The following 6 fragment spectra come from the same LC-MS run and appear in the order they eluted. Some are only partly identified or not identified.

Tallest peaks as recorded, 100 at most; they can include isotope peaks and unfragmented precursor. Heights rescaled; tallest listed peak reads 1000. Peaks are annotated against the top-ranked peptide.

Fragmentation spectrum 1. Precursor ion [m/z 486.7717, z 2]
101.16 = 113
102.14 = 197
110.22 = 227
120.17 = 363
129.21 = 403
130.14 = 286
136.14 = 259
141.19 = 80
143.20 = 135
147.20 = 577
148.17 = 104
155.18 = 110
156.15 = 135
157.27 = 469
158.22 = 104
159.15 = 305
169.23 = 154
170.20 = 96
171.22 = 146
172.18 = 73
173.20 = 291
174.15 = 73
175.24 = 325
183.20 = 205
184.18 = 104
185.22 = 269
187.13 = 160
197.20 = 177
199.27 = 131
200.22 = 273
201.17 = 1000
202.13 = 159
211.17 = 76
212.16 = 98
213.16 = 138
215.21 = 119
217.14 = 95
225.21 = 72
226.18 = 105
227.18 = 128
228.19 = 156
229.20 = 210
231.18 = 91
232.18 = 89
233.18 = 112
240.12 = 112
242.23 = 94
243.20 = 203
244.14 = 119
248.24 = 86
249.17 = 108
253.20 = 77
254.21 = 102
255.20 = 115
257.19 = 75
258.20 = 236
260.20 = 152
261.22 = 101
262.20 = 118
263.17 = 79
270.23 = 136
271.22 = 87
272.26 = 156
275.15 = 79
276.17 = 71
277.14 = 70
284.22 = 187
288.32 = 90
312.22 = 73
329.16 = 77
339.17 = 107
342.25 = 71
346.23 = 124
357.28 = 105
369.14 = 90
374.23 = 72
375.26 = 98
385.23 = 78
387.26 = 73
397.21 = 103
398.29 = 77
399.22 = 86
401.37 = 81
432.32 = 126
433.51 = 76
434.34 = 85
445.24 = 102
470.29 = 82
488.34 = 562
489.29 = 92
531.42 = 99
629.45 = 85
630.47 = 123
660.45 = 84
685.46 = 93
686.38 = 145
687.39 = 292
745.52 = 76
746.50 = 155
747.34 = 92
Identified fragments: -
Potential peptides: unassigned
Neutral mass: 971.529 Da

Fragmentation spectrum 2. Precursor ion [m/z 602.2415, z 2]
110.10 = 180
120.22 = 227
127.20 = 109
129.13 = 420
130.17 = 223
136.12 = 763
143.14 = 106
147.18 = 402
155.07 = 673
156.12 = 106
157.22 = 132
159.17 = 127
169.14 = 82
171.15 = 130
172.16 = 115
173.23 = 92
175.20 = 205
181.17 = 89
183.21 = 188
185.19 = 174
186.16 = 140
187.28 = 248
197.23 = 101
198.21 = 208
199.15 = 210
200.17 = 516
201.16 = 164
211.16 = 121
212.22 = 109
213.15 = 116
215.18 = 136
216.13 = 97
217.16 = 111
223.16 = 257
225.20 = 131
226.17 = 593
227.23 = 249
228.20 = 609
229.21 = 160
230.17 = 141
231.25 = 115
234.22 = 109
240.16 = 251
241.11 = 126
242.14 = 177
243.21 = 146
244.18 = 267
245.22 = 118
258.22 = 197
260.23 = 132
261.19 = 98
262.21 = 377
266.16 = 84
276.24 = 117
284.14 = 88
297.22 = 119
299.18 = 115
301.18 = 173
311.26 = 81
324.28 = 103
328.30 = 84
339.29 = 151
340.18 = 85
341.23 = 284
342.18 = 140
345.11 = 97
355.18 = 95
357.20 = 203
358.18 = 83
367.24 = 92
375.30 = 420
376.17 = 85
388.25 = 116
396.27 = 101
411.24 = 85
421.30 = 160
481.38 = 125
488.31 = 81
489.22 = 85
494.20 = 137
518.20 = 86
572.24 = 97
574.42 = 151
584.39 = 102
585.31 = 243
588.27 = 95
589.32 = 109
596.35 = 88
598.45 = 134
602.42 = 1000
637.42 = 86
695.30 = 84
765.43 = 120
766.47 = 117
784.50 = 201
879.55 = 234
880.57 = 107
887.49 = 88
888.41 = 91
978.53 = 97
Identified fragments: -
Potential peptides: no confident match
Neutral mass: 1202.468 Da

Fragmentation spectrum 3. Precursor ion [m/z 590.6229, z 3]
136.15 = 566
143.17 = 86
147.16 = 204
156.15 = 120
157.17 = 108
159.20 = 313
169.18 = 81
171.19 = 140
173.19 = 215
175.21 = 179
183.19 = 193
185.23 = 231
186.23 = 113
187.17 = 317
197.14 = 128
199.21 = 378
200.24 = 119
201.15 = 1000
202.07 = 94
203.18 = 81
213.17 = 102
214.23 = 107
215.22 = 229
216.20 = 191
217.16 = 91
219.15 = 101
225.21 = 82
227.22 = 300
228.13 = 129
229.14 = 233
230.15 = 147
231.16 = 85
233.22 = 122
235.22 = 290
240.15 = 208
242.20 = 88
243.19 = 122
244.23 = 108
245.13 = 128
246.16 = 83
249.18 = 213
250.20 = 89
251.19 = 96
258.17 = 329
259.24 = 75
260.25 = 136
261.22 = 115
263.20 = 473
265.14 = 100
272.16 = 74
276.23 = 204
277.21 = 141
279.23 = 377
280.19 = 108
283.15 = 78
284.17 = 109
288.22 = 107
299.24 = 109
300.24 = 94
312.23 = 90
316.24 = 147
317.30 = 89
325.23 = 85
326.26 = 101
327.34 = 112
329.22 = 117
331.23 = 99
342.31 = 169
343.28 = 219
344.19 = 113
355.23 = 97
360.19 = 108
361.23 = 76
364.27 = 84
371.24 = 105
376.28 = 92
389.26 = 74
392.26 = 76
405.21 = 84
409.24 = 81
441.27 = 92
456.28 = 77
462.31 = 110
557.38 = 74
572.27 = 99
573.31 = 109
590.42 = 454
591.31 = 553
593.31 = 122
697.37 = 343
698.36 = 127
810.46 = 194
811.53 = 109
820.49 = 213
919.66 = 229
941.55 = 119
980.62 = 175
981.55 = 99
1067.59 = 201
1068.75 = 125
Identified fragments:
201.15  a2
229.14  b2
276.23  y2
147.16  y1
941.55  y8
462.31  y4
573.31  y5-H2O
405.21  y3
283.15  b3-NH3
557.38  y10²⁺
272.16  a3
Potential peptides:
1) DLADELTAPRPEGEEK, fairly high
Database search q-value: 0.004; Neutral mass: 1768.847 Da

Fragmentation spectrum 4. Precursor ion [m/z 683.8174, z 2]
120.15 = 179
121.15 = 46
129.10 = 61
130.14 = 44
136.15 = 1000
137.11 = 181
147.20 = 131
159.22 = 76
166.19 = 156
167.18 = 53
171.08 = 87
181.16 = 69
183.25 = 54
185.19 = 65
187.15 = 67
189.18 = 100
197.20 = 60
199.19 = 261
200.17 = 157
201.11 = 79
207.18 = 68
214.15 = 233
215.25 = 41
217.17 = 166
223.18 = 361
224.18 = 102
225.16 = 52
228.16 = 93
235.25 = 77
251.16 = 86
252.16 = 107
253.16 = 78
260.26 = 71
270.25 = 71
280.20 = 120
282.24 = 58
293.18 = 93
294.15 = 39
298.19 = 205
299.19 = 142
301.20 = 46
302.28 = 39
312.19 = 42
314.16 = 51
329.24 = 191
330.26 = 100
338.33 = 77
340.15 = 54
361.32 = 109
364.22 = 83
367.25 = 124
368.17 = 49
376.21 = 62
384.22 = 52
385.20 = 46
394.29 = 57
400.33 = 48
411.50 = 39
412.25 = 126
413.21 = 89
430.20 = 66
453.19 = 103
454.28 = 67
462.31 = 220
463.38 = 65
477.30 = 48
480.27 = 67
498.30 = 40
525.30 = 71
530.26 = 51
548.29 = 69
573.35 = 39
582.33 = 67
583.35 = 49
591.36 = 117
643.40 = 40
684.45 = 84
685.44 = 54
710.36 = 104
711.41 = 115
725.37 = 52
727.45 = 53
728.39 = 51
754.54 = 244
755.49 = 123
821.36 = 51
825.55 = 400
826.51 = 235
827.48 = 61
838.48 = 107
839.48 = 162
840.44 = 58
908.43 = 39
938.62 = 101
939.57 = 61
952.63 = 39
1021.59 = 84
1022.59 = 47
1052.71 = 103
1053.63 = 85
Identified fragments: -
Potential peptides: none found
Neutral mass: 1365.620 Da

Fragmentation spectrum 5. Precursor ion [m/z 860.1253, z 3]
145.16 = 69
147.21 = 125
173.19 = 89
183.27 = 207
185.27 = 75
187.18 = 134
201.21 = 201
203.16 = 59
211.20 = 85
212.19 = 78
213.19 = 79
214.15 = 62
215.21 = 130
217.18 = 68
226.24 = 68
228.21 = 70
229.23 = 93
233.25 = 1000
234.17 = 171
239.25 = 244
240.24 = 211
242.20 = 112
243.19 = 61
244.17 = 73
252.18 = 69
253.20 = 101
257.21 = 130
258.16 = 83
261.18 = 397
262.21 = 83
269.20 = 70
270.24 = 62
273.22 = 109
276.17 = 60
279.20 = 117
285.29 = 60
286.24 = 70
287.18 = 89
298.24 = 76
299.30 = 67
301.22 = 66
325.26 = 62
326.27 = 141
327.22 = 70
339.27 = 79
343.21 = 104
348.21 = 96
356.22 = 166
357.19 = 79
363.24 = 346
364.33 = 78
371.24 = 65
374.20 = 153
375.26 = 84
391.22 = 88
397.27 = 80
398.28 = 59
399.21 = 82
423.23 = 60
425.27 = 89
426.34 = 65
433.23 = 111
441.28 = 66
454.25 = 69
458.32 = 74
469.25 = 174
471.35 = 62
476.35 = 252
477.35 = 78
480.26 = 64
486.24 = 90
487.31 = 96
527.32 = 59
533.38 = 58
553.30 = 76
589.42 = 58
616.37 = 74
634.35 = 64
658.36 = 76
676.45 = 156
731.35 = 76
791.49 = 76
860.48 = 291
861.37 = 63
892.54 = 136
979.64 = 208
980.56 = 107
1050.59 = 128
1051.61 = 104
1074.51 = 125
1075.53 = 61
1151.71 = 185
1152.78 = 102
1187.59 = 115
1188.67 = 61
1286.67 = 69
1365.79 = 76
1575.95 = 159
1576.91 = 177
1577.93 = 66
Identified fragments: -
Potential peptides: none found
Neutral mass: 2577.354 Da

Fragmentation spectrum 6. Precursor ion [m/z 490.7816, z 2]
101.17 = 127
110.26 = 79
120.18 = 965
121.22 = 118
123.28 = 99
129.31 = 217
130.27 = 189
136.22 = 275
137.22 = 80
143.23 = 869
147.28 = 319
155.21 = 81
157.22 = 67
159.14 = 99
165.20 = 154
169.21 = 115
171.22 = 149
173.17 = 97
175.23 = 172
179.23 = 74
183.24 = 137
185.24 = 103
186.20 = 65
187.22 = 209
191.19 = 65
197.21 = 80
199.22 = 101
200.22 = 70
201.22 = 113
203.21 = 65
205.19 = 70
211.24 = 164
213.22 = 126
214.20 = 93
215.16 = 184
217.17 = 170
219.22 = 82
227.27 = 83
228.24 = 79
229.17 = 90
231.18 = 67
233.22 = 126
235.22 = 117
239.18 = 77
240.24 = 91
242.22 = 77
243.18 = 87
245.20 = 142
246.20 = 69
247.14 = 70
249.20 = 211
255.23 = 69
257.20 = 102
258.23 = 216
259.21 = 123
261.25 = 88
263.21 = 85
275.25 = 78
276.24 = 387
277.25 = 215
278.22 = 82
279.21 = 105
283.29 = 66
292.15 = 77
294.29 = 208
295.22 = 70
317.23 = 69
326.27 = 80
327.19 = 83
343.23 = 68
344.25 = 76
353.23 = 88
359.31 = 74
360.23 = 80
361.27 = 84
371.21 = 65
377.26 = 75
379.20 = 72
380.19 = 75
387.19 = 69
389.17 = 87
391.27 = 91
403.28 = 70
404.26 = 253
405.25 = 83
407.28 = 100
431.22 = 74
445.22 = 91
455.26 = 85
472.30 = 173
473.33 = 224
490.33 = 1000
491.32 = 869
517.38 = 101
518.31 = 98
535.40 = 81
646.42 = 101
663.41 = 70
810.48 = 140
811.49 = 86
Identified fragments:
120.18  imm F
143.23  a2
276.24  y2-H2O
147.28  y1
294.29  y2
171.22  b2
810.48  y6
407.28  y3
811.49  y6+i
535.40  y4
663.41  y5
Potential peptides:
1) GIFQQIFK, fairly high
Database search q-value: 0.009; Neutral mass: 979.549 Da

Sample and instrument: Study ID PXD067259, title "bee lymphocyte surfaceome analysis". The sample was prepared from Apis mellifera. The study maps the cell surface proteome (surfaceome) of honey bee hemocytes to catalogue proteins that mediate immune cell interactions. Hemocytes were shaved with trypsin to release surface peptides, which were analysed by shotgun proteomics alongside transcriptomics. Experimental condition: material: hemocytes; extract: cell-surface tryptic shaving peptides. The proteins had been digested by trypsin. Instrument and fragmentation method: Orbitrap Exploris 240, HCD. Fragment tolerance: 0.5 m/z.